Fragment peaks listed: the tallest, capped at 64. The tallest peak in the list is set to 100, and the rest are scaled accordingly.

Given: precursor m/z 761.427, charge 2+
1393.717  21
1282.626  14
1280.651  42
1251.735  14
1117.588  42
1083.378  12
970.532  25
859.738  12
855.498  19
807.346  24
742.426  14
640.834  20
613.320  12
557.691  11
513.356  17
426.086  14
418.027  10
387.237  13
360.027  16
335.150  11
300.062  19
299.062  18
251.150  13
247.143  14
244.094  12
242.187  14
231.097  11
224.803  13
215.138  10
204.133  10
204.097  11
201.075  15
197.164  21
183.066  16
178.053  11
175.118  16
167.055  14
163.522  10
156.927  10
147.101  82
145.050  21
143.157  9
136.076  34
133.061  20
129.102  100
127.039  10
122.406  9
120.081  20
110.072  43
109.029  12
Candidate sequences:
  KLYFDLNDRPLK 0.99
PTMs: none | Molecular formula: C71H112N18O19 | Calculated mass: 1520.8351 Da | Explained intensity: 37% | Bonds covered: 6 of 11 | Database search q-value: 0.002 | Species: Chlamydomonas reinhardtii | Neutral mass: 1520.839 Da | Residues the ladder does not order: K1-L2, N7-D8, R9-K12
Peak assignments: 120.081: imm(F), 129.102: y1-H2O, 136.076: imm(Y), 242.187: b2, 387.237: b3-H2O, 513.356: y4, 640.834: y10++, 742.426: y6, 855.498: y7, 970.532: y8, 1117.588: y9, 1280.651: y10

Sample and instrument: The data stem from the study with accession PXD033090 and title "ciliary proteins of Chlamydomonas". Sample species: Chlamydomonas reinhardtii. Experimental condition: strain: 21gr (CC-1690, mt+); genotype: wild type; material: cilia. Proteins were digested with trypsin. Precursors were fragmented using HCD; instrument: Q Exactive HF.